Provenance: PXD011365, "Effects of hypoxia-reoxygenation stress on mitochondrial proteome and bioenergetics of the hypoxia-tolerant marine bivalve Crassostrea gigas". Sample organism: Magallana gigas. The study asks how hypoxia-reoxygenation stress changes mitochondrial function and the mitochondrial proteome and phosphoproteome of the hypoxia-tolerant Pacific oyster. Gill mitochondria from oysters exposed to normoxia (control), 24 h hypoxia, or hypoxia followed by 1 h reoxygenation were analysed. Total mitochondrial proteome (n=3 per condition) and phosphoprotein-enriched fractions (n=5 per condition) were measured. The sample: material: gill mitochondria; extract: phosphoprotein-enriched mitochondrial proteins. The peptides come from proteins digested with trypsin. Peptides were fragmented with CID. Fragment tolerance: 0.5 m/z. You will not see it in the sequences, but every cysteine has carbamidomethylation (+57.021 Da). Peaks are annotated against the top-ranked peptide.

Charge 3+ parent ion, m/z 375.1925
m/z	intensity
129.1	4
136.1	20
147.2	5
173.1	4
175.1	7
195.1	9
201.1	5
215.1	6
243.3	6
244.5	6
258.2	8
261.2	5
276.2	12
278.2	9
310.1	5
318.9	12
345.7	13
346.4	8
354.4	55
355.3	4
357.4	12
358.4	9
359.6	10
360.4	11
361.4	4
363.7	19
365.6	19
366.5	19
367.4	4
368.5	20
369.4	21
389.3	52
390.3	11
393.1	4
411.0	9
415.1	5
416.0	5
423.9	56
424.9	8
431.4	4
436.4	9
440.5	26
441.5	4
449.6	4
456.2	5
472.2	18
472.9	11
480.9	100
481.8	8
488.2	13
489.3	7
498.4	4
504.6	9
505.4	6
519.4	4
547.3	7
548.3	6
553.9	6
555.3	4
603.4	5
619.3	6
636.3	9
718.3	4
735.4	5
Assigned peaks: 147.2 -> y1 +K | 276.2 -> y2 +E | 389.3 -> y3 +L | 488.2 -> y4 +V | 603.4 -> y5 +D | 423.9 -> y7^2 +DK | 480.9 -> y8^2 +N | 278.2 -> b2 +YN | 393.1 -> b3 +D | 636.3 -> b5 +KD | 318.9 -> b5^2 | 735.4 -> b6 +V | 368.5 -> b6^2 | 258.2 -> y2-18 | 357.4 -> y6-18^2 | 369.4 -> parent-18^3 | 136.1 -> Imm-Y | 390.3 -> y3 M+1
Top hit: YNDKDVLEK (very high, 99%)
Modifications: none; Calculated monoisotopic mass: 1122.5557 Da; Matched intensity: 48%; Backbone bonds with an ion: 8 of 8; Precursor neutral mass: 1122.556 Da